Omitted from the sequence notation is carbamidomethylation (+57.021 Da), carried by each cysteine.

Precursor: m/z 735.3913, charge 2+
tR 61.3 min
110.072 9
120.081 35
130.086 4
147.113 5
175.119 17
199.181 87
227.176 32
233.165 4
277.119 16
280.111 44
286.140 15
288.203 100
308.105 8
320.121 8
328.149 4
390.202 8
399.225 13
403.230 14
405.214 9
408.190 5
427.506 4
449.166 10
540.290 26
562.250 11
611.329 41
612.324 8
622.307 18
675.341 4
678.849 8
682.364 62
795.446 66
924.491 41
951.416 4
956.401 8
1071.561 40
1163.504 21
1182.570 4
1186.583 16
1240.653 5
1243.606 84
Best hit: LLGDFELAAHDLR
Probability correct: 0.99
Modifications: none; Chemical formula: C66H104N18O20; Share of listed intensity explained: 84%; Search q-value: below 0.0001; Observed mass: 1468.768 Da
What each peak is: y1+ +R = 175.12, y2+ +L = 288.20, y3+ +D = 403.23, y4+ +H = 540.29, y5+ +A = 611.33, y6+ +A = 682.36, y7+ +L = 795.45, y8+ +E = 924.49, y9+ +F = 1071.56, y10+ +D = 1186.58, y11+ +G = 1243.61, y11++ = 622.31, y12++ +L = 678.85, b2+ +LL = 227.18, b4+ +GD = 399.23, b6+ +FE = 675.34, b11+ = 1182.57, a2+ = 199.18, int(FE) = 277.12, int(LGD) = 286.14, int(GDF) = 320.12, int(FEL) = 390.20, int(GDFE) = 449.17, immonium H = 110.07, immonium F = 120.08

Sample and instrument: The sample originates from Drosophila melanogaster. Experimental condition: material: flight muscle. The protease here was trypsin. Recorded with HCD fragmentation (instrument: Q Exactive HF).